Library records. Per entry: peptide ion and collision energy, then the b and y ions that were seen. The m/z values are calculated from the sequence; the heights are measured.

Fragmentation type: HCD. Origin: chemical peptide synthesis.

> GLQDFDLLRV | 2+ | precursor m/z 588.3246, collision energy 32
"171.1128","20" b2
"274.1874","22" y2
"299.1714","8" b3
"381.7291","2" y6(2+)
"387.2714","21" y3
"414.1983","5" b4
"500.3555","35" y4
"503.2718","3" y8(2+)
"529.7851","1" b9(2+)
"561.2667","1" b5
"615.3824","41" y5
"762.4509","53" y6
"877.4778","100" y7
"1005.5364","43" y8

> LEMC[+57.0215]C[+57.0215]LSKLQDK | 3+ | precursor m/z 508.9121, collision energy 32
"147.1128","15" y1
"243.1339","39" b2
"262.1397","24" y2
"359.7083","2" y6(2+)
"374.1744","2" b3
"390.1983","10" y3
"496.2657","14" y8(2+)
"503.2824","20" y4
"568.2690","4" b9(2+)
"576.2810","66" y9(2+)
"631.3774","13" y5
"641.8013","100" y10(2+)
"694.2357","1" b5
"706.3226","49" y11(2+)
"718.4094","40" y6
"831.4935","23" y7
"991.5241","37" y8
"1022.4468","4" b8
"1151.5547","14" y9

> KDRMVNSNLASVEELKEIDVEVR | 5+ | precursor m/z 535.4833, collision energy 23
"175.1190","7" y1
"251.6528","7" y4(2+)
"274.1874","16" y2
"353.5186","5" b9(3+)
"377.1976","7" b10(3+)
"403.2299","28" y3
"406.2083","7" b11(3+)
"453.5769","2" y11(3+)
"473.2322","49" b8(2+)
"482.2453","5" b13(3+)
"486.5997","7" y12(3+)
"494.2771","5" y8(2+)
"502.2984","19" y4
"515.6104","5" y13(3+)
"525.2595","5" b14(3+)
"529.7742","98" b9(2+)
"531.2708","14" b4
"550.8192","19" y9(2+)
"565.2928","35" b10(2+)
"608.8088","56" b11(2+)
"615.3405","35" y10(2+)
"617.3253","16" y5
"630.3392","5" b5
"648.6667","7" b17(3+)
"658.3430","21" b12(2+)
"679.8618","100" y11(2+)
"722.8643","12" b13(2+)
"724.7037","26" b19(3+)
"729.3959","19" y12(2+)
"730.4094","9" y6
"772.9119","81" y13(2+)
"808.4305","9" y14(2+)
"859.4520","7" y7

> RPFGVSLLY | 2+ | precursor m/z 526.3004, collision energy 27
"182.0812","54" y1
"254.1611","1" b2
"295.1652","22" y2
"322.6794","3" b6(2+)
"379.2214","17" b7(2+)
"435.7634","10" b8(2+)
"557.3195","6" b5
"644.3515","18" b6
"757.4355","100" b7
"870.5196","60" b8

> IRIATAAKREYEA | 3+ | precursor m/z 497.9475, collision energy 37
"192.1419","2" b3(2+)
"219.0975","4" y2
"227.6604","7" b4(2+)
"270.1924","42" b2
"278.1843","10" b5(2+)
"313.7029","4" b6(2+)
"383.2765","31" b3
"398.2034","10" y6(2+)
"433.7220","12" y7(2+)
"454.3136","85" b4
"469.2405","6" y8(2+)
"491.3195","36" b9(2+)
"555.3613","100" b5
"555.8408","62" b10(2+)
"626.3984","92" b6
"637.3724","52" b11(2+)
"667.3046","29" y5
"689.8755","5" y12(2+)
"697.4355","27" b7
"701.8937","71" b12(2+)
"795.3995","47" y6
"825.5305","6" b8
"866.4366","40" y7
"937.4738","15" y8
"1038.5215","5" y9

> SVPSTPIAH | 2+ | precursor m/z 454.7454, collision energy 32
"156.0768","95" y1
"187.1077","22" b2
"219.1290","7" y4(2+)
"227.1139","49" y2
"269.6528","2" y5(2+)
"340.1979","7" y3
"361.6952","100" y7(2+)
"437.2507","96" y4
"538.2984","39" y5
"625.3304","58" y6
"722.3832","43" y7

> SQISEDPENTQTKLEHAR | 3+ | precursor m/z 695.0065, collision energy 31
"175.1190","5" y1
"216.0979","89" b2
"246.1561","3" y2
"329.1819","11" b3
"383.2150","9" y3
"416.2140","2" b4
"512.2576","7" y4
"599.3204","8" y10(2+)
"625.3416","8" y5
"663.8417","2" y11(2+)
"712.3680","100" y12(2+)
"753.4366","4" y6
"769.8815","19" y13(2+)
"834.4028","12" y14(2+)
"854.4843","8" y7
"877.9188","64" y15(2+)
"934.4609","45" y16(2+)
"982.5428","5" y8
"1083.5906","5" y9
"1197.6334","3" y10
"1326.6760","1" y11
"1423.7288","3" y12

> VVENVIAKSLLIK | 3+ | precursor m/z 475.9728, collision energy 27
"147.1128","11" y1
"199.1441","24" b2
"260.1969","6" y2
"373.2809","2" y3
"386.7682","1" y7(2+)
"442.2296","5" b4
"443.3102","4" y8(2+)
"492.8444","5" y9(2+)
"549.8659","14" y10(2+)
"573.3970","4" y5
"614.3872","100" y11(2+)
"663.9214","54" y12(2+)
"701.4920","4" y6
"772.5291","11" y7
"885.6132","9" y8
"984.6816","2" y9
"1098.7245","1" y10

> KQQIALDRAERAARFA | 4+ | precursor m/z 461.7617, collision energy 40
"237.1234","12" y2
"346.2036","28" y6(2+)
"349.8651","67" y9(3+)
"385.2194","14" b3
"393.2245","10" y3
"410.7249","6" y7(2+)
"425.9021","17" y11(3+)
"446.2434","20" y8(2+)
"449.5811","26" y12(3+)
"464.2616","22" y4
"487.2758","32" y13(3+)
"498.3035","4" b4
"524.2939","100" y9(2+)
"529.9620","64" y14(3+)
"535.2987","38" y5
"572.6482","71" y15(3+)
"581.8074","7" y10(2+)
"638.3495","13" y11(2+)
"673.8680","25" y12(2+)
"691.3998","6" y6
"730.4100","14" y13(2+)
"794.4393","6" y14(2+)

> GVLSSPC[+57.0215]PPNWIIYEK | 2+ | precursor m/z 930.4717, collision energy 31
"147.1128","8" y1
"157.0972","15" b2
"270.1812","21" b3
"276.1554","8" y2
"357.2133","8" b4
"439.2187","22" y3
"444.2453","6" b5
"531.7845","2" y8(2+)
"552.3028","14" y4
"580.3110","31" y9(2+)
"660.3263","6" y10(2+)
"665.3868","5" y5
"701.3287","2" b7
"708.8527","15" y11(2+)
"851.4662","5" y6
"965.5091","3" y7
"1062.5619","11" y8
"1159.6146","100" y9
"1319.6453","9" y10
"1416.6980","44" y11
"1503.7301","7" y12
"1590.7621","6" y13

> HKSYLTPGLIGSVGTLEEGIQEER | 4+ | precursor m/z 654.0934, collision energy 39
"175.1190","64" y1
"177.1002","6" b3(2+)
"244.1343","6" b6(3+)
"266.1612","13" b2
"304.1616","38" y2
"433.2041","26" y3
"442.7349","9" b8(2+)
"499.2769","26" b9(2+)
"555.8190","10" b10(2+)
"561.2627","58" y4
"584.3297","11" b11(2+)
"602.2962","3" y10(2+)
"627.8457","10" b12(2+)
"628.3351","7" b18(3+)
"674.3468","18" y5
"677.3799","4" b13(2+)
"680.3412","4" y12(2+)
"730.3882","32" b6
"731.3682","100" y6
"860.4108","61" y7
"884.4625","10" b8
"970.5098","4" b19(2+)
"989.4534","46" y8
"997.5466","16" b9
"1102.5375","10" y9
"1110.6306","4" b10
"1260.6067","8" y11

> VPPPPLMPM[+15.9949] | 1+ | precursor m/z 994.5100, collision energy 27
"166.0532","2" y1
"197.1284","5" b2
"263.1060","6" y2
"294.1812","5" b3
"391.2340","5" b4
"394.1465","2" y3
"488.2867","3" b5
"601.3708","4" b6
"604.2833","4" y5
"701.3361","19" y6
"732.4113","27" b7
"798.3889","100" y7
"829.4641","2" b8
"895.4416","48" y8

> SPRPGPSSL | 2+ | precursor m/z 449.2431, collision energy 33
"132.1019","81" y1
"185.0921","9" b2
"219.1339","55" y2
"296.6637","14" b6(2+)
"340.1797","11" b7(2+)
"341.1932","46" b3
"383.6957","22" b8(2+)
"403.2187","16" y4
"405.7271","7" y8(2+)
"438.2459","3" b4
"495.2674","100" b5
"557.2930","28" y6
"592.3202","9" b6
"679.3522","69" b7
"713.3940","15" y7
"766.3842","48" b8
"810.4468","11" y8

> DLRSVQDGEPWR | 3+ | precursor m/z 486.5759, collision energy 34
"175.1190","27" y1
"229.1183","5" b2
"229.6292","42" y3(2+)
"286.1635","1" b5(2+)
"350.1928","3" b6(2+)
"361.1983","13" y2
"385.2194","7" b3
"407.7063","3" b7(2+)
"436.2170","2" b8(2+)
"458.2510","100" y3
"472.2514","11" b4
"571.3198","24" b5
"587.2936","5" y4
"615.3047","4" y10(2+)
"644.3151","16" y5
"699.3784","8" b6
"759.3420","15" y6
"814.4053","5" b7
"871.4268","8" b8
"887.4006","1" y7
"1000.4694","2" b9